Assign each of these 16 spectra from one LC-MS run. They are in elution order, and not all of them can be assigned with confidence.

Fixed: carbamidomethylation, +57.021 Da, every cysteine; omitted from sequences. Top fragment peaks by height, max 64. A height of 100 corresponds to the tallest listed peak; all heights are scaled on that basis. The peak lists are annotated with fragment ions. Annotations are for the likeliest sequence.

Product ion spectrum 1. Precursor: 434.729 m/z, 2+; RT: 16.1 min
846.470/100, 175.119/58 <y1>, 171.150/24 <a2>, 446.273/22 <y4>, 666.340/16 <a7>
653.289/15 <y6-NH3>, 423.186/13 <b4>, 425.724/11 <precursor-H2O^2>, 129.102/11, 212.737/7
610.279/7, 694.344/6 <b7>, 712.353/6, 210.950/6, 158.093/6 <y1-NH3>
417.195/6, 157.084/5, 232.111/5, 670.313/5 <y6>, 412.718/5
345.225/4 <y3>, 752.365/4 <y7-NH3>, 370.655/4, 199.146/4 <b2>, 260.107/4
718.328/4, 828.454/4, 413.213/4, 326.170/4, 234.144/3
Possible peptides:
  VVSDTVAR + a sodium ion in place of a proton (+21.982 Da) (site open) 90%
Protein match: Small ribosomal subunit protein uS2 (rpsB, Q57CX7)
Position in protein: 58-65
Species: Brucella abortus
Neutral mass: 867.443 Da

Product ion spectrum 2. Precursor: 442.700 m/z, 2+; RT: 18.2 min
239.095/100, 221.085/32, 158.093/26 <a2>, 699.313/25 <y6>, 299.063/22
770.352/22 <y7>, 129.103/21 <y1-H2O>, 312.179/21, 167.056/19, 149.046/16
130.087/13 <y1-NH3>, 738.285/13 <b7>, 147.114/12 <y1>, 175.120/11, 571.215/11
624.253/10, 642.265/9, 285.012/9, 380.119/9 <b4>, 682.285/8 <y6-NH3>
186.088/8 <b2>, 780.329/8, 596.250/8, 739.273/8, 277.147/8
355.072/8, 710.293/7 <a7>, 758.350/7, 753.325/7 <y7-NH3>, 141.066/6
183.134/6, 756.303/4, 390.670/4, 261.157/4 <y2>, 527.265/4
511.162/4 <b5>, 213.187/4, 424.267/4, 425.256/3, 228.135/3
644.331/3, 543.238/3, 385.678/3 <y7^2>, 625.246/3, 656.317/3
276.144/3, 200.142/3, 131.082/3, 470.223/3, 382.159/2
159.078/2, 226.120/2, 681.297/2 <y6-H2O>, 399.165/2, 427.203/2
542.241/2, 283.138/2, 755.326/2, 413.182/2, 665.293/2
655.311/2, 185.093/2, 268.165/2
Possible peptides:
  NAGDMINK plus a sodium ion in place of a proton (+21.982 Da), site not determined 90%
Protein match: ATP synthase gamma chain (atpG, Q57B87)
Position in protein: 258-265
Species: Brucella abortus
Neutral mass: 883.385 Da

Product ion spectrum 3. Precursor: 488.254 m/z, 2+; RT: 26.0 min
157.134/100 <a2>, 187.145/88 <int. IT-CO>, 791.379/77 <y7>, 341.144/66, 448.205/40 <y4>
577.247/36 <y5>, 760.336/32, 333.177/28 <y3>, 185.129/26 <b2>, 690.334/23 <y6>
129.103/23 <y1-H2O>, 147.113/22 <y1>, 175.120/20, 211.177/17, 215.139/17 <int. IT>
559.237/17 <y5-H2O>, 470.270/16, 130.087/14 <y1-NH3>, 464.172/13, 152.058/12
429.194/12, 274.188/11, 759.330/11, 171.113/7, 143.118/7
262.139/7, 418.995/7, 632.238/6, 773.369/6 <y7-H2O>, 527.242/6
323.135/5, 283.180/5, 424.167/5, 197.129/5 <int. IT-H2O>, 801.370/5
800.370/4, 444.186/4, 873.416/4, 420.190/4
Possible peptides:
  AITLEN[+0.9840]GEK 99%
PTMs: deamidation on N6
Chemical formula: C41H70N10O17
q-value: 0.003
Protein match: Urease accessory protein UreE (ureE, P0C144)
Position in protein: 35-43
Species: Brucella abortus
Neutral mass: 974.493 Da

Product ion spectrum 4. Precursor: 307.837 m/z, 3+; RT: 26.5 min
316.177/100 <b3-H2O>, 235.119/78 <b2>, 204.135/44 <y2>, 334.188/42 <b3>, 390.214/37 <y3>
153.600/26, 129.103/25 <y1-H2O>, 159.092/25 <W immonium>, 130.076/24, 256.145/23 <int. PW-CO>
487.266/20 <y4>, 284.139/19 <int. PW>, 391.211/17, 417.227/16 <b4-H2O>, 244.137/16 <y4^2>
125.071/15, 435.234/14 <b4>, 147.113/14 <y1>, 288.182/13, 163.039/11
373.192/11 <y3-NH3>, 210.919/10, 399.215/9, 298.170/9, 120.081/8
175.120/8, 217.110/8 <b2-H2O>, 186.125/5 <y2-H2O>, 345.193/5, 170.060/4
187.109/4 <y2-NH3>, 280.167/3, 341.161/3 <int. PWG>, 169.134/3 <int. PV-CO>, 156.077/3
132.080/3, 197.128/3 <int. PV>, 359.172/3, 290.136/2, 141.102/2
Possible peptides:
  HPVTPWGK 99%
PTMs: none
Chemical formula: C44H64N12O10
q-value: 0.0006
Protein match: Large ribosomal subunit protein uL2 (rplB, Q57CR1)
Position in protein: 244-251
Species: Brucella abortus
Neutral mass: 920.489 Da

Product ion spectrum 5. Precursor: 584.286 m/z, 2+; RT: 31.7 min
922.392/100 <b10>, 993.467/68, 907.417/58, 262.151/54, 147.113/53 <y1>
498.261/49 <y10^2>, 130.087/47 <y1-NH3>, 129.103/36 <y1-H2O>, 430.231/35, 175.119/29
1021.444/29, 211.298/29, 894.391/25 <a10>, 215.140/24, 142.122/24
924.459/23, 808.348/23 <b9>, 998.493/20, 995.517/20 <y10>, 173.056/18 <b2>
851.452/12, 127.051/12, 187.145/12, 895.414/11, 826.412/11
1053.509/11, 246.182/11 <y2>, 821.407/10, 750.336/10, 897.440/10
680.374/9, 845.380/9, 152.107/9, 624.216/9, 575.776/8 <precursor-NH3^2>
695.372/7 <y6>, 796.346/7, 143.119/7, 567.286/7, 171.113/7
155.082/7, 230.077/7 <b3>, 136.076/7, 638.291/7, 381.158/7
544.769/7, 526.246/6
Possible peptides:
  GDGSGVELANVK, carrying a sodium ion in place of a proton (+21.982 Da) at an undetermined site 90%
Protein match: Electron transfer flavoprotein subunit beta (etfB, Q57AT3)
Position in protein: 21-32
Species: Brucella abortus
Neutral mass: 1166.557 Da

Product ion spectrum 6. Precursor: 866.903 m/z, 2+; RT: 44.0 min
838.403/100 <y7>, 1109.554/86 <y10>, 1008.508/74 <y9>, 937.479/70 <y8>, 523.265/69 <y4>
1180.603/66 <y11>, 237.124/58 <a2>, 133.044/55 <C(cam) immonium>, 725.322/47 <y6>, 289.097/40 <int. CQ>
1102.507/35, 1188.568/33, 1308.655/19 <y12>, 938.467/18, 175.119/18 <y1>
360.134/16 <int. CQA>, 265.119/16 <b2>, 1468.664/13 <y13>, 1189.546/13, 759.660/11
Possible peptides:
  TYCQATAVLSDGQYR 99%
PTMs: only the fixed ones
Chemical formula: C73H113N21O26S
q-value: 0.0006
Protein match: Cytoplasmic protein (BruAb1_0723, Q57E36)
Position in protein: 102-116
Species: Brucella abortus
Neutral mass: 1731.791 Da

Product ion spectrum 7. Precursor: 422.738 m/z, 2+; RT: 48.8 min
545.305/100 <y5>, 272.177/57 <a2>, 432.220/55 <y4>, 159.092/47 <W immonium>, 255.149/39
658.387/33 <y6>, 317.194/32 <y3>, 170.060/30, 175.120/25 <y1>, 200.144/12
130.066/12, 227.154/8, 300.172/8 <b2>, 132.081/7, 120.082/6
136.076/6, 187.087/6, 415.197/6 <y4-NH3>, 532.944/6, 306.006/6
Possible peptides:
  WLIN[+0.9840]AAR 99%
PTMs: deamidation on N4
Chemical formula: C39H61N11O10
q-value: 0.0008
Protein match: Small ribosomal subunit protein uS7 (rpsG, Q57CQ4)
Position in protein: 103-109
Species: Brucella abortus
Neutral mass: 843.461 Da

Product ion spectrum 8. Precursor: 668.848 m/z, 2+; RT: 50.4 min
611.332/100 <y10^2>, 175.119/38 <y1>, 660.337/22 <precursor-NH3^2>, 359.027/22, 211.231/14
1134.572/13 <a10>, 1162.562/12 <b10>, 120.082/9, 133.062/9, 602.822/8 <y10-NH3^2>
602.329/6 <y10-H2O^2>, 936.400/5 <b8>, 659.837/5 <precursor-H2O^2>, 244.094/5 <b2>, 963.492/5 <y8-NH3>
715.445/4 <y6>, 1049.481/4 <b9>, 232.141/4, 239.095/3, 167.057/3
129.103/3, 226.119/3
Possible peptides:
  DQLNESNILLR plus a sodium ion in place of a proton (+21.982 Da), site not determined 90%
Protein match: RNA polymerase sigma factor RpoD (rpoD, Q57C32)
Position in protein: 177-187
Species: Brucella abortus
Neutral mass: 1335.681 Da

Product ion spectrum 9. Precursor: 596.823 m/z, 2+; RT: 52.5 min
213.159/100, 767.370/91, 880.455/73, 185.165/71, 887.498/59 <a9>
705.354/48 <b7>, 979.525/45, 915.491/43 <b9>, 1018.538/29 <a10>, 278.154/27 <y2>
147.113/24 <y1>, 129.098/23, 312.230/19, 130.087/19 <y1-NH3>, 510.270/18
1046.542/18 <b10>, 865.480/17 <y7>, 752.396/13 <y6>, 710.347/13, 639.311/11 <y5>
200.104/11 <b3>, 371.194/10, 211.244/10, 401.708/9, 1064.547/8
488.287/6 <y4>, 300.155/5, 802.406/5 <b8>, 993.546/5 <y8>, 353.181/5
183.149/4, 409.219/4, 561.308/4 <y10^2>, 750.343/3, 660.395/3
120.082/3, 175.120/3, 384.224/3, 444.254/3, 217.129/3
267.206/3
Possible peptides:
  AGAQLLEPIMK and a sodium ion in place of a proton (+21.982 Da), position not fixed by the fragments 90%
Protein match: Elongation factor G (fusA, Q57CQ5)
Position in protein: 599-609
Species: Brucella abortus
Neutral mass: 1191.631 Da

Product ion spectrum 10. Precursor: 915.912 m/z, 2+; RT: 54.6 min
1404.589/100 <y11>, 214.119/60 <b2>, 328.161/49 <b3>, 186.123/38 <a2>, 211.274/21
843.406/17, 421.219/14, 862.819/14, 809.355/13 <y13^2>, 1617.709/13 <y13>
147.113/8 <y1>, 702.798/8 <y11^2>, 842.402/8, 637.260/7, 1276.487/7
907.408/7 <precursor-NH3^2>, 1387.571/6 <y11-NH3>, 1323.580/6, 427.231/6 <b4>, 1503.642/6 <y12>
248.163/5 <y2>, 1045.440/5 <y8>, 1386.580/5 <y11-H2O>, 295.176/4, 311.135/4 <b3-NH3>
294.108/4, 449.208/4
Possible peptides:
  NVNVPFDICNQEMTK, carrying a sodium ion in place of a proton (+21.982 Da) at an undetermined site 40%
  other 60%
Neutral mass: 1829.809 Da

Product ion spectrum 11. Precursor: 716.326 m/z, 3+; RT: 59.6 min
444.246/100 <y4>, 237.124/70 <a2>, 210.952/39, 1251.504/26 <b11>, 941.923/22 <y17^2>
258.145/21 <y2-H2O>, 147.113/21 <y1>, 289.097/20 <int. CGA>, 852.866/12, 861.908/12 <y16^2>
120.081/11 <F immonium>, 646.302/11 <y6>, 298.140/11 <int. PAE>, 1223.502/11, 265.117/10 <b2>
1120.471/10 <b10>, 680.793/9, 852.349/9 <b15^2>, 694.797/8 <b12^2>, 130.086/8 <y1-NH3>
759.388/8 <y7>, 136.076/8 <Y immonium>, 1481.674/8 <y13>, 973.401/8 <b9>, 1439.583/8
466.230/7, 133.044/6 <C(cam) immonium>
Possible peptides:
  TYCGAIGVEFMHISDPAEK, carrying a sodium ion in place of a proton (+21.982 Da) at an undetermined site 90%
Protein match: 2-oxoglutarate dehydrogenase E1 component (sucA, Q57AX5)
Position in protein: 205-223
Species: Brucella abortus
Neutral mass: 2145.956 Da

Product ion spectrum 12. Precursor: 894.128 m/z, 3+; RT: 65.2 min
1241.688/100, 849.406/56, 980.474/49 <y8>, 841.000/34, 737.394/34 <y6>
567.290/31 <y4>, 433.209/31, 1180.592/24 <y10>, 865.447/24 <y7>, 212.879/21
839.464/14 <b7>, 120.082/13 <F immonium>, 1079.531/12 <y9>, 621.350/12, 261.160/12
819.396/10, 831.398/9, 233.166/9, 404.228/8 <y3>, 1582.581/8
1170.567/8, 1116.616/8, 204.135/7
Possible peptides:
  TRPEELLGN[+0.9840]GTLAFTVDQGIYTQR 90%
PTMs: deamidation on N9
Chemical formula: C117H186N32O40
Protein match: Chaperonin, 33 kDa (BruAb1_0329, Q57F55)
Position in protein: 131-154
Species: Brucella abortus
Neutral mass: 2679.362 Da

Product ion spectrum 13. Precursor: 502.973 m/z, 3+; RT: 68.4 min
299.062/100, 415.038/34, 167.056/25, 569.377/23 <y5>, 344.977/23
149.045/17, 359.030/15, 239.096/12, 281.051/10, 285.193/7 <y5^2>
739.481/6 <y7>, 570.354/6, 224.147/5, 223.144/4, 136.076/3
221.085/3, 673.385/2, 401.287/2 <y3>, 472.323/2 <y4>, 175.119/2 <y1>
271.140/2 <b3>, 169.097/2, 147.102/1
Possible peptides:
  AAQALDVVGLPAIIR 90%
PTMs: none
Chemical formula: C68H119N19O19
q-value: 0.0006
Protein match: Carbamoyl phosphate synthase large chain (carB, Q57C24)
Position in protein: 208-222
Species: Brucella abortus
Neutral mass: 1505.897 Da

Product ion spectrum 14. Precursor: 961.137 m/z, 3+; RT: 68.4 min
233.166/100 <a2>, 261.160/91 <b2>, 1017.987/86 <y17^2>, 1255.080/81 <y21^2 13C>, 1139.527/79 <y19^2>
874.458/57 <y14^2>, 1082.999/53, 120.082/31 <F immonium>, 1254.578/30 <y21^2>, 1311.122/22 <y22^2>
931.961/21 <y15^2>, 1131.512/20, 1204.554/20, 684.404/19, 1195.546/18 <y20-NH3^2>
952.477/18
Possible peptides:
  IFLTENEN[+0.9840]GDSLCLRPEFTIPVCR 85%
  other 15%
PTMs: deamidation on N8
Chemical formula: C125H197N33O41S2
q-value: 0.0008
Protein match: ATP phosphoribosyltransferase regulatory subunit (hisZ, Q579Q7)
Position in protein: 50-73
Species: Brucella abortus
Neutral mass: 2880.389 Da

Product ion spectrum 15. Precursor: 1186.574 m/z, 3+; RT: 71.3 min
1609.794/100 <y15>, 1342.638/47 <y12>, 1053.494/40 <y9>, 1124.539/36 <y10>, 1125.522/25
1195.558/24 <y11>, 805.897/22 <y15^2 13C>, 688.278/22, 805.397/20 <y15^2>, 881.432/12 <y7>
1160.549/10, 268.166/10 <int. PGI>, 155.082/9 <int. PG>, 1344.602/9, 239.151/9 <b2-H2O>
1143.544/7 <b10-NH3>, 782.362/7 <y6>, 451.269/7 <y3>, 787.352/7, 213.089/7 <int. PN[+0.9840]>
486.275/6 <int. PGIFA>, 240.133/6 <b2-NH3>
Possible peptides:
  QKPN[+0.9840]GYLWTAPDSTATDVPGIFAAGDVTDDIYR as its M+2 isotope 90%
PTMs: deamidation on N4
Chemical formula: C159H235N39O54
Protein match: Thioredoxin reductase (trxB, Q57C14)
Position in protein: 261-293
Species: Brucella abortus
Neutral mass: 3556.700 Da (M+2 peak)

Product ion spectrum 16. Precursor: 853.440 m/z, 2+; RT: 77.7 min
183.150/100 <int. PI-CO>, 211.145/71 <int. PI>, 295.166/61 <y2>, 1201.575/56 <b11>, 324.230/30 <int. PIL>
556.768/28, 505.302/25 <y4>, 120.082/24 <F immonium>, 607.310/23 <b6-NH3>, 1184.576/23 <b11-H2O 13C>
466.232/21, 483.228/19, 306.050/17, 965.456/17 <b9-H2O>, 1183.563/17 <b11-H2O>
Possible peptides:
  QEGPVLEETFAPILY 60%
  other 40%
Neutral mass: 1704.865 Da

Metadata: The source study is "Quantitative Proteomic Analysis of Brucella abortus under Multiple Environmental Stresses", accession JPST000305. Organism(s): Brucella abortus. Cells were washed, sonicated in lysis buffer, then proteins were reduced, alkylated and trypsin-digested in solution. Nano-LC C18, 195 min gradient, Q Exactive HF, data-dependent top-15 HCD, label-free quantification with Proteome Discoverer/SEQUEST. Conditions of this sample: strain: 104-M; material: cells. Enzymatic digestion was performed using trypsin.